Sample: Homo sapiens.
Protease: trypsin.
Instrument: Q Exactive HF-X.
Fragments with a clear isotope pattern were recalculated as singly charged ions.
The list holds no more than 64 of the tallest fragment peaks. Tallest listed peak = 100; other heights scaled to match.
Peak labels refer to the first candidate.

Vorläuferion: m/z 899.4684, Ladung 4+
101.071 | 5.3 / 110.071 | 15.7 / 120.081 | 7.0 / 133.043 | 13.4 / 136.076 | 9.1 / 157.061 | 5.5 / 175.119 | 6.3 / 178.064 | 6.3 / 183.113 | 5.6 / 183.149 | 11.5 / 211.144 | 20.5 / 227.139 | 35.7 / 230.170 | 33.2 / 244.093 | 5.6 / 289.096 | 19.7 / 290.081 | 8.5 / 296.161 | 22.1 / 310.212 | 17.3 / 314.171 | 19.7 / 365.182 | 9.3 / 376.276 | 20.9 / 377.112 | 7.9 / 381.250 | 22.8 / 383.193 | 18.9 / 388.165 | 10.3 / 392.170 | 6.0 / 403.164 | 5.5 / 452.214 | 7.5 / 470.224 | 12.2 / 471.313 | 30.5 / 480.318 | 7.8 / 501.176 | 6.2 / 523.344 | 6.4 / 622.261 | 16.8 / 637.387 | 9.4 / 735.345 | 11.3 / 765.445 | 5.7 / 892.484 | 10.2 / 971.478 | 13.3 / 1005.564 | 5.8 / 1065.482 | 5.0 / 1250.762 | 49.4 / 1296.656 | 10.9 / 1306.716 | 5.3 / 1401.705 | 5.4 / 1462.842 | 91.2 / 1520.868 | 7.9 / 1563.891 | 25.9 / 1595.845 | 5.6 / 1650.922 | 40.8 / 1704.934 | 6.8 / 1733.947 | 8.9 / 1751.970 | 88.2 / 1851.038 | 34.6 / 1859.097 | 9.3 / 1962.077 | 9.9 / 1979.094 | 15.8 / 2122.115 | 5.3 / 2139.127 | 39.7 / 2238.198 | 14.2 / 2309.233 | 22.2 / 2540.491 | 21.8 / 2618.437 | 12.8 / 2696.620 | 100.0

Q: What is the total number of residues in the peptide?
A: A total of 28 residues.

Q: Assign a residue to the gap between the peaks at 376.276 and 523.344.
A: Delta = 147.068; match: phenylalanine (F) (residue mass 147.068).

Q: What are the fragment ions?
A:
ion	m/z
y1	376.276
y2	523.344
y3	637.387
y4	765.445
y6	1250.762
y8	1462.842
y9	1563.891
y10	1650.922
y11	1751.970
y12	1851.038
y13	1979.094
y14	2139.127
y15	2238.198
y16	2309.233
y19	2618.437
b2	227.139
b3	314.171
y11-H2O	1733.947
y13-NH3	1962.077
y14-NH3	2122.115
b3-H2O	296.161
b4-H2O	383.193
b5-H2O	470.224
internal LP-CO	183.149
internal LP	211.144
internal C[Carbamidomethyl]Q	289.096
internal C[Carbamidomethyl]E	290.081
internal PLV	310.212
internal SC[Carbamidomethyl]E	377.112
internal PLVA	381.250
internal VC[Carbamidomethyl]Q	388.165
internal C[Carbamidomethyl]EL	403.164
internal PLVAV	480.318
immonium Q	101.071
immonium F	120.081
immonium C(cam)	133.043
tag ion	230.170

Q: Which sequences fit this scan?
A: [Acetyl]-AISSSSC[Carbamidomethyl]ELPLVAVC[Carbamidomethyl]QVTSTPDK[TMT6plex]QQNFK[TMT6plex]
Confidence: 0.99

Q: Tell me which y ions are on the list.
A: y1, y2, y3, y4, y6, y8, y9, y10, y11, y12, y13, y14, y15, y16 and y19.

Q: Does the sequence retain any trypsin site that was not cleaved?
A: 1 skipped, after K23.

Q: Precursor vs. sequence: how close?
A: Computed m/z 899.4692, giving -0.8 ppm error.